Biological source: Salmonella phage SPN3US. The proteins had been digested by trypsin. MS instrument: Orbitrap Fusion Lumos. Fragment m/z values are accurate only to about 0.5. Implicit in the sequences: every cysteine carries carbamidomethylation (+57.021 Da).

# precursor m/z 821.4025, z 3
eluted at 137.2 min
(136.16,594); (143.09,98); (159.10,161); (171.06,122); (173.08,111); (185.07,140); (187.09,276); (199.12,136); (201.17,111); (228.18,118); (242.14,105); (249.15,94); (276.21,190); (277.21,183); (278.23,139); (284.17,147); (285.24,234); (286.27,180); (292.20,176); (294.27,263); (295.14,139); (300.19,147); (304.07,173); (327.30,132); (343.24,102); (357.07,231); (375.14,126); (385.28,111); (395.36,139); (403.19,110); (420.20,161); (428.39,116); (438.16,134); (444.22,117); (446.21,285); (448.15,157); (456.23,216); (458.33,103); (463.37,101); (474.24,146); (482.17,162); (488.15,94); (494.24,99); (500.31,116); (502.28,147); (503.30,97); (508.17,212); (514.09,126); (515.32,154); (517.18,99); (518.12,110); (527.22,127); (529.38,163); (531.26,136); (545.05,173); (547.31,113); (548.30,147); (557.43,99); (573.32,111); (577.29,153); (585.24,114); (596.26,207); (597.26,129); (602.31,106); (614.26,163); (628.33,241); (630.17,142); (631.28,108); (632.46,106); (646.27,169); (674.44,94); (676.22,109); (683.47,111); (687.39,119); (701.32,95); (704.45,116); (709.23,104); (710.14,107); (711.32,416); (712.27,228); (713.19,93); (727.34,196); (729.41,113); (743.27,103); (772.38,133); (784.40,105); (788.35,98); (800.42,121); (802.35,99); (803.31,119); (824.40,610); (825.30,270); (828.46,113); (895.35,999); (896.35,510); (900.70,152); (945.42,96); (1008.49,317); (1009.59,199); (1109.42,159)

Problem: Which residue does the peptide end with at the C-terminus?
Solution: Residue: lysine (K).

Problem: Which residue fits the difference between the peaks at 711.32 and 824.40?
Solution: gap=113.08; residue=leucine or isoleucine (L/I); residue mass=113.08

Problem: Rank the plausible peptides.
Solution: VSDTAATVTGYADTTIALDNSTFK
ID confidence: 0.99
Also possible: none

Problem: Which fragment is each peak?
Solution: 136.16 (imm. Y), 159.10 (a2), 187.09 (b2), 294.27 (y2), 403.19 (b4), 474.24 (b5), 482.17 (y4), 527.22 (b6-H2O), 596.26 (y5), 646.27 (b7), 711.32 (y6), 712.27 (y6 13C), 727.34 (b8-H2O), 784.40 (b16 2+), 824.40 (y7), 825.30 (y7 13C), 895.35 (y8), 896.35 (y8 13C), 1008.49 (y9), 1009.59 (y9 13C)